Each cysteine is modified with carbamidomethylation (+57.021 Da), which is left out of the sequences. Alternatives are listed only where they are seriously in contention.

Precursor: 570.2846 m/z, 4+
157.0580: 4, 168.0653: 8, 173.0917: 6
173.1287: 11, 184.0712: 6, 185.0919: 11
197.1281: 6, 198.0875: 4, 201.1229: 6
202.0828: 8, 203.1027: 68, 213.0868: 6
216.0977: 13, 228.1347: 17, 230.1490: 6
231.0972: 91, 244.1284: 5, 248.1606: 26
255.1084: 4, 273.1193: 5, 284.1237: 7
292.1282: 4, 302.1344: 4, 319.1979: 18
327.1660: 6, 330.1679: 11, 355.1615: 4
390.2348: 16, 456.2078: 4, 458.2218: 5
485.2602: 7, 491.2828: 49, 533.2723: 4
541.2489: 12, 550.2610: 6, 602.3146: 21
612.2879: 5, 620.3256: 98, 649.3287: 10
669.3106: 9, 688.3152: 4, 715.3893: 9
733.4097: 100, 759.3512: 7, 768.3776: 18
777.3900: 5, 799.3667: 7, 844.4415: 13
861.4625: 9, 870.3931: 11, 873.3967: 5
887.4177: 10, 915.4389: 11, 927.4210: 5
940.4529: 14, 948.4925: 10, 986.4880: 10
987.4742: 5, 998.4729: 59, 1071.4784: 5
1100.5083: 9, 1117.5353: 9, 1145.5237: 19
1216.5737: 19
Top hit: TEVQFGHAGAFANSQLETAATK
Probability: 99%
Monoisotopic mass: 2277.1026 Da
Precursor mass error: +2.9 ppm
Bonds covered: 17 of 21
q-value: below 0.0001
Protein: ATP citrate synthase (acl1, A0A8S8ZNB4)
Taxon: Sordaria macrospora
Observed mass: 2277.109 Da
Fragment annotation:
| m/z | ion |
|---|---|
| 173.0917 | TA internal |
| 184.0712 | NS-H2O internal |
| 198.0875 | SQ-H2O internal |
| 202.0828 | NS internal |
| 203.1027 | a2 |
| 213.0868 | b2-H2O |
| 216.0977 | SQ internal |
| 228.1347 | VQ internal |
| 230.1490 | y2-H2O |
| 231.0972 | b2 |
| 244.1284 | TAA internal |
| 248.1606 | y2 |
| 255.1084 | ANS-H2O internal |
| 273.1193 | ANS internal |
| 284.1237 | ETA-H2O internal |
| 302.1344 | ETA internal |
| 319.1979 | y3 |
| 330.1679 | b3 |
| 390.2348 | y4 |
| 458.2218 | b4 |
| 491.2828 | y5 |
| 602.3146 | y6-H2O |
| 620.3256 | y6 |
| 715.3893 | y7-H2O |
| 733.4097 | y7 |
| 799.3667 | b7 |
| 844.4415 | y8-NH3 |
| 861.4625 | y8 |
| 870.3931 | b8 |
| 927.4210 | b9 |
| 948.4925 | y9 |
| 998.4729 | b10 |
| 1117.5353 | a11 |
| 1145.5237 | b11 |
| 1216.5737 | b12 |

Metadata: organism=Sordaria macrospora. Sample details: strain: R19027 (wild type); genotype: wild type; genome: PRJNA391581; material: mycelium; time: 7 days; medium: BMM liquid medium; method: trypsin digestion, pH 8. Proteolysis: trypsin.